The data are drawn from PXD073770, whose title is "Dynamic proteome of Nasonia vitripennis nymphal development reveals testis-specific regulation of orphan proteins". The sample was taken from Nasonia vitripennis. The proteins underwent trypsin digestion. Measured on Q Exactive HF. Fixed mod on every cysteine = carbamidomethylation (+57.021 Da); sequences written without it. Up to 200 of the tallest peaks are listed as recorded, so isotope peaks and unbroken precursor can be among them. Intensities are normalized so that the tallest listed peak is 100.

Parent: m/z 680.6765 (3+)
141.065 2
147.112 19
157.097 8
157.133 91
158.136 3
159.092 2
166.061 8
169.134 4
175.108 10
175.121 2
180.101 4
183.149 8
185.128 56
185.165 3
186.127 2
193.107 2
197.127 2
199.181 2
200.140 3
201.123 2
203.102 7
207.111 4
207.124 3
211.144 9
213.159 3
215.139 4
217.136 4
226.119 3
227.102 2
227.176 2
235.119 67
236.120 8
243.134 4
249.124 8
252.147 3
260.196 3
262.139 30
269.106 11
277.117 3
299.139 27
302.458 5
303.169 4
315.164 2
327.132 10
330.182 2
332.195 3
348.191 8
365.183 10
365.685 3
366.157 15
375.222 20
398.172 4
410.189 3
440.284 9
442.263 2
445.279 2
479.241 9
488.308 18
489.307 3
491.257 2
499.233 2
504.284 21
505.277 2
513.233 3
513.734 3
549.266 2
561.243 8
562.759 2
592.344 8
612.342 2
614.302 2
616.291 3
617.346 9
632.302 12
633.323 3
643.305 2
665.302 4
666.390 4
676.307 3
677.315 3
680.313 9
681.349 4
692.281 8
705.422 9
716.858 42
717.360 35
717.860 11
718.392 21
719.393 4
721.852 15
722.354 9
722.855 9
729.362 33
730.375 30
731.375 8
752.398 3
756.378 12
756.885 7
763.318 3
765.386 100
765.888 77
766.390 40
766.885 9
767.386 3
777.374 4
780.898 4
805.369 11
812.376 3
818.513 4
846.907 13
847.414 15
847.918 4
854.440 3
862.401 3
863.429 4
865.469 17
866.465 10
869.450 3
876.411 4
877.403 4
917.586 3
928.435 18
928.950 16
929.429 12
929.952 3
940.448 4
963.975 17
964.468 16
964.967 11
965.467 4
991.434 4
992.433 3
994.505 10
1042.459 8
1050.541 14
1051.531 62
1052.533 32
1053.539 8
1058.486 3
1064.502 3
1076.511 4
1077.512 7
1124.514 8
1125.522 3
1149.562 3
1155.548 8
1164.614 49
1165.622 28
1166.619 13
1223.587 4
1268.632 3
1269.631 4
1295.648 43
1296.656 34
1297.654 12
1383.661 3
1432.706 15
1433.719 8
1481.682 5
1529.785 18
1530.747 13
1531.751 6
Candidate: LAYYPHMLGEFTELLDK
Conf.: 0.99
Formula: C96H142N20O27S
Monoisotopic mass: 2039.0074 Da
Precursor mass error: +0.1 ppm
Intensity explained: 68%
Bonds covered: 16 of 16
Observed mass: 2039.008 Da
Identified fragments: 147.112: y1, 157.133: a2, 158.136: a2 13C, 185.128: b2, 199.181: int LL-28, 207.124: int PH-28, 215.139: int EL-28, 227.176: int LL, 235.119: int PH, 236.120: int PH 13C, 243.134: int EL, 249.124: int FT, 262.139: y2, 269.106: int HM, 277.117: int EF, 299.139: int YY-28, 327.132: int YY, 330.182: b3-18, 348.191: b3, 366.157: int PHM, 375.222: y3, 398.172: int AYY, 479.241: int PHML, 488.308: y4, 489.307: y4 13C, 561.243: int YYPH, 617.346: y5, 665.302: int PHMLGE, 716.858: y12(2+), 717.360: y12(2+) 13C, 717.860: y12(2+) 13C2, 718.392: y6, 719.393: y6 13C, 756.378: y13-18(2+), 756.885: y13-18(2+) 13C, 765.386: y13(2+), 765.888: y13(2+) 13C, 766.390: y13(2+) 13C2, 766.885: y13(2+) 13C3, 846.907: y14(2+), 847.414: y14(2+) 13C, 847.918: y14(2+) 13C2, 865.469: y7, 866.465: y7 13C, 876.411: b7, 928.435: y15(2+), 963.975: y16(2+), 994.505: y8, 1051.531: y9, 1052.533: y9 13C, 1053.539: y9 13C2, 1164.614: y10, 1165.622: y10 13C, 1166.619: y10 13C2, 1295.648: y11, 1296.656: y11 13C, 1297.654: y11 13C2, 1432.706: y12, 1433.719: y12 13C, 1529.785: y13
Probable co-eluting peptide: YGVSKDDYPVVLLFIQGK/3 at m/z 681.04, with 445.279: y4, 592.344: y5, 705.422: y6, 818.513: y7, 1223.587: b11